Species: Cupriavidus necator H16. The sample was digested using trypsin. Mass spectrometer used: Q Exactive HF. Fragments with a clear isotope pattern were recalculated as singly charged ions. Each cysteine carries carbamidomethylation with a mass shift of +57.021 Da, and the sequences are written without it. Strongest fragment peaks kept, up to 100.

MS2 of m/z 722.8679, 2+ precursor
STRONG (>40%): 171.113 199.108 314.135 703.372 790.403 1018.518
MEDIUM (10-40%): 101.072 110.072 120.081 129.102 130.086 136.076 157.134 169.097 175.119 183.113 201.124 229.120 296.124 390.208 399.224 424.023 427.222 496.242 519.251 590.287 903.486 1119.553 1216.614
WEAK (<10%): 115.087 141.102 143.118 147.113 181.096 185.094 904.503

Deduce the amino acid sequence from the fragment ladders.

The precursor at m/z 722.8679, charge 2+, has a neutral mass of 1443.721 Da.

y ladder from the C-terminus, baseline water + proton = 19.018:
y1 175.119: +156.101 = R
y 390.208: +215.089 = a gap that fits N + T, or Q + S (order open)
y 519.251: +129.043 = E
y 590.287: +71.036 = A
y 703.372: +113.085 = L/I
y 790.403: +87.031 = S
y 903.486: +113.083 = L/I
y 1018.518: +115.032 = D
y 1119.553: +101.035 = T
y 1216.614: +97.061 = P
MH+ exceeds the last y ion by 228.11, corresponding to a gap that fits D + L/I, or E + V (order open)

The b-ion series, read from the N-terminus, with a start of 1.007 (one proton):
b2 229.120: +228.113 = a gap that fits D + L/I, or E + V, or M + P (order open)
b4 427.222: +198.102 = a gap that fits P + T (order open)

That gives [228.113 Da]PTDLSLAE[215.089 Da]R; these steps do not settle the rest. Leu and Ile weigh the same, so both are written L.

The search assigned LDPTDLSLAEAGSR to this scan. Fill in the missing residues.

LD accounts for the 228.113 gap (calc. 228.111).
AGS accounts for the 215.089 gap (calc. 215.091).
Whole peptide: calculated 1443.721 Da, measured 1443.721.

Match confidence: confident
Annotation:
* 175.119 = y1+
* 390.208 = y4+
* 519.251 = y5+
* 590.287 = y6+
* 703.372 = y7+
* 790.403 = y8+
* 903.486 = y9+
* 1018.518 = y10+
* 1119.553 = y11+
* 1216.614 = y12+
* 229.120 = b2+
* 427.222 = b4+
* 201.124 = a2+
* 399.224 = a4+
* 171.113 = int. PT-CO
* 181.096 = int. PT-H2O
* 199.108 = int. PT
* 296.124 = int. DPT-H2O
* 314.135 = int. DPT